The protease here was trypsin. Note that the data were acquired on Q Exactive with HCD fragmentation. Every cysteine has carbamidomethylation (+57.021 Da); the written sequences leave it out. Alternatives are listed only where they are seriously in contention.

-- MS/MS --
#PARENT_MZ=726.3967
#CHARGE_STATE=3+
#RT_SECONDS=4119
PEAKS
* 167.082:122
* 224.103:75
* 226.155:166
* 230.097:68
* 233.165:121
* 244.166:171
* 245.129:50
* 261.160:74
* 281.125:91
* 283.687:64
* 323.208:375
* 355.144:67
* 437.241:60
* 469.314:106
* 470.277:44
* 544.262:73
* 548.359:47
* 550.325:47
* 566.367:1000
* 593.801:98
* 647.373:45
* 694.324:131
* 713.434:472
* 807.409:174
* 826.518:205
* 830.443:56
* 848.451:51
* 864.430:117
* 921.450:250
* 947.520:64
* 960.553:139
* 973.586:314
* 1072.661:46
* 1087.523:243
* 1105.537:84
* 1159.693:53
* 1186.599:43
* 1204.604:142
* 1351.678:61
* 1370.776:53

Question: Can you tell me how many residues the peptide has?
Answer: Number of residues: 20.

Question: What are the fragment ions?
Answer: 244.166 y2; 469.314 y4; 566.367 y5; 283.687 y5++; 713.434 y6; 826.518 y7; 973.586 y8; 1072.661 y9; 1159.693 y10; 1370.776 y13; 960.553 y18++; 355.144 b3; 694.324 b6; 807.409 b7; 864.430 b8; 921.450 b9; 1105.537 b11; 1204.604 b12; 1351.678 b13; 226.155 y2-H2O; 1087.523 b11-H2O; 1186.599 b12-H2O; 230.097 a2; 233.165 int. FI-CO; 245.129 int. FP; 261.160 int. FI; 323.208 int. PPK; 437.241 int. PPEL; 470.277 int. FPPK; 550.325 int. PPELL; 647.373 int. PPPELL

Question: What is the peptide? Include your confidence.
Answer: CPPPELLGGPSVFIFPPKPK (confidence 98%)

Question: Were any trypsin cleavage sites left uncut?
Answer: No missed cleavages.